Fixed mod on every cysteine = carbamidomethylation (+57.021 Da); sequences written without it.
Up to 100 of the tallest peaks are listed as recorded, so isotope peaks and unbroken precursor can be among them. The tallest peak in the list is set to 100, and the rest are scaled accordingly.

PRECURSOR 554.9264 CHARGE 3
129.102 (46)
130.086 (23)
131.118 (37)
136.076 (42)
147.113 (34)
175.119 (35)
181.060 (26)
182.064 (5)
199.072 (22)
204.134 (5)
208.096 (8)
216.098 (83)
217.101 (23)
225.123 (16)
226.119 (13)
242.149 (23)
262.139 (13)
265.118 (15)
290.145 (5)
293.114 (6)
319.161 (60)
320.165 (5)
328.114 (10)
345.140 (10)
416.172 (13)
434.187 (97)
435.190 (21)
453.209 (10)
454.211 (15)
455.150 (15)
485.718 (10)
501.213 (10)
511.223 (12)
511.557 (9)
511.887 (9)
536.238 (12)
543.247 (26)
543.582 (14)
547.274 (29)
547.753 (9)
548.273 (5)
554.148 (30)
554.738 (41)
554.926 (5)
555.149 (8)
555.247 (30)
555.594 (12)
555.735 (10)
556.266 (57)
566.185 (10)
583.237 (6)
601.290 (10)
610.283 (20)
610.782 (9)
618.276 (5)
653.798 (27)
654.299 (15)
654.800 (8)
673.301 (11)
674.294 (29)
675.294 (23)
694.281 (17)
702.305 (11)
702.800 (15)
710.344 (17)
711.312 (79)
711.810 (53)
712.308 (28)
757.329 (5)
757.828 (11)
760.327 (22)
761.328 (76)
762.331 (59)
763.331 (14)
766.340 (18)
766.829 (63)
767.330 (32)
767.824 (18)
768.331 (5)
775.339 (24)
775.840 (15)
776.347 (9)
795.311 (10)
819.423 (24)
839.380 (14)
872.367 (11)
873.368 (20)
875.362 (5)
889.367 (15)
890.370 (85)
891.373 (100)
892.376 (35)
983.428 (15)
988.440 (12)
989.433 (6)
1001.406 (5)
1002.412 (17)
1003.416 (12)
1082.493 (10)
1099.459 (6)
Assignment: LQDSHDKEYIN(deam)GDK
Conf.: firm
Lower-ranked matches: none
Calculated monoisotopic mass: 1661.7533 Da | Share of listed intensity explained: 40% | Bonds covered: 11 of 13 | Protein: SWI/SNF-related matrix-associated actin-dependent regulator of chromatin subfamily D member 3 (SMARCD3, Q6STE5) | Residues: 296-309 | Taxon: Homo sapiens
Matched peaks: 434.187 (y4) | 711.312 (y12^2+) | 766.829 (y13-NH3^2+) | 319.161 (y3) | 711.810 (y12^2+ 13C) | 129.102 (y1-H2O) | 136.076 (immonium Y) | 147.113 (y1) | 767.330 (y13-NH3^2+ 13C) | 547.274 (y5) | 712.308 (y12^2+ 13C2) | 653.798 (y11^2+) | 775.339 (y13^2+) | 242.149 (b2) | 130.086 (y1-NH3) | 435.190 (y4 13C) | 610.283 (y10^2+) | 766.340 (y13-H2O^2+) | 225.123 (b2-NH3) | 775.840 (y13^2+ 13C) | 702.800 (y12-NH3^2+) | 455.150 (internal-DSHD) | 654.299 (y11^2+ 13C) | 839.380 (y7) | 262.139 (y2) | 536.238 (internal-DKEY) | 702.305 (y12-H2O^2+) | 1082.493 (y9) | 610.782 (y10^2+ 13C) | 776.347 (y13^2+ 13C2) | 654.800 (y11^2+ 13C2) | 1099.459 (b9-NH3) | 320.165 (y3 13C) | 554.926 (prec^3+) | 548.273 (y5 13C)

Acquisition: The sample was taken from Homo sapiens. Sample details: strain: LoVo. Peptides were produced with trypsin as the protease. Acquired with HCD fragmentation.